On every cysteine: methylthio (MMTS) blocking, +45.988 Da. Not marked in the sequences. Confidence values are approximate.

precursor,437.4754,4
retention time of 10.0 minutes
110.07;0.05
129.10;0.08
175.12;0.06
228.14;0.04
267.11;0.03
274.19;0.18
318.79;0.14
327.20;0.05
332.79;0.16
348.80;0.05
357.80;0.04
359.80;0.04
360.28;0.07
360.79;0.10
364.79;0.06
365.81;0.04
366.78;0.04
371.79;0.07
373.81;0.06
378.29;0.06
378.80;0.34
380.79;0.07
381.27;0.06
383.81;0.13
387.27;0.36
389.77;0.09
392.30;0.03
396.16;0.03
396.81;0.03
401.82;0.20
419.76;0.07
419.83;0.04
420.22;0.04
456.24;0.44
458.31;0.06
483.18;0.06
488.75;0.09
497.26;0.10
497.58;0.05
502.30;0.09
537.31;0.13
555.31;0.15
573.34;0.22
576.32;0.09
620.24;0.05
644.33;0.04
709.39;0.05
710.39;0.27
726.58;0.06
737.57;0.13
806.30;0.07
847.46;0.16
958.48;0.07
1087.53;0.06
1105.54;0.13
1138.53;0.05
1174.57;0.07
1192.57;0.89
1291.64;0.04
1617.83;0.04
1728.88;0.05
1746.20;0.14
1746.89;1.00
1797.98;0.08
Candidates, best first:
#1 [+42.0106]-SKPTVSEEHHADVIR (prob. 95%)
PTMs: acetylation on the N-terminus
Formula: C74H119N23O26
Calculated mass: 1745.8697 Da
Cleavages seen: 12 of 14
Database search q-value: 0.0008
Protein: ribose-phosphate diphosphokinase (Tb05.26K5.180, Q57ZX2)
Protein positions: 2-16
Observed mass: 1745.872 Da
Peak identities: 175.12 = y1, 387.27 = y3, 502.30 = y4, 573.34 = y5, 710.39 = y6, 847.46 = y7, 488.75 = y8++, 1105.54 = y9, 1192.57 = y10, 1291.64 = y11, 497.26 = y13+++, 1617.83 = y14, 456.24 = b4, 555.31 = b5, 1174.57 = b10, 958.48 = y8-H2O, 1087.53 = y9-H2O, 537.31 = b5-H2O, 327.20 = a3, 1746.89 = prec, 267.11 = internal-EH, 396.16 = internal-EEH, 483.18 = internal-SEEH, 110.07 = imm(H)

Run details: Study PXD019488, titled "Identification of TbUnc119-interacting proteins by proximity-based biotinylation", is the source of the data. Sample source (organism): Trypanosoma brucei. Conditions of this sample: strain: procyclic form; material: cells; genotype: N-terminal BioID2 fusion of TbUnc119 (3HA-BioID2-TbUnc119), cumate-inducible; treatment: proximity biotinylation bait: TbUnc119; extract: streptavidin affinity-purified biotinylated proteins, on-bead trypsin digest. Digestion: trypsin. Data were collected on TripleTOF 5600.